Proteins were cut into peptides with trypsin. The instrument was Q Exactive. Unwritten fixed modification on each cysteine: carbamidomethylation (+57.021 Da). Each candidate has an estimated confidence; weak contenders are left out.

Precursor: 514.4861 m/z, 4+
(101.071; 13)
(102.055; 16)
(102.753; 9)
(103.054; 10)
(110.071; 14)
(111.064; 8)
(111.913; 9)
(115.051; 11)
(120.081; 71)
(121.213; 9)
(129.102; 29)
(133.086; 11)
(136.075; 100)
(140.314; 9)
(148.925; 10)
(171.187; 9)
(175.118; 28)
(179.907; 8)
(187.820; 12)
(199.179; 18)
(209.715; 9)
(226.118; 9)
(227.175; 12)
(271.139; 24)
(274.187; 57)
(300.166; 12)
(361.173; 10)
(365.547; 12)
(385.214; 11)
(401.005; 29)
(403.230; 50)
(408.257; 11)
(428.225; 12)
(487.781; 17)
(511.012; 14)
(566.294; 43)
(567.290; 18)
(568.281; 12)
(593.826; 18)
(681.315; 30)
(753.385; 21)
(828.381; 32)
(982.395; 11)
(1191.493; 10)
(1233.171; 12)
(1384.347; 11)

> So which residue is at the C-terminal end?
It is arginine (R).

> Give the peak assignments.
{"175.118": "y1", "274.187": "y2", "403.230": "y3", "566.294": "y4", "681.315": "y5", "828.381": "y6", "300.166": "b2", "428.225": "b3", "385.214": "y3-H2O", "101.071": "Q immonium", "102.055": "E immonium", "110.071": "H immonium", "120.081": "F immonium", "136.075": "Y immonium"}

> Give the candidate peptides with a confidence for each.
GK(+114.04)QM(+15.99)EDGHTLFDYEVR
Confidence: 98%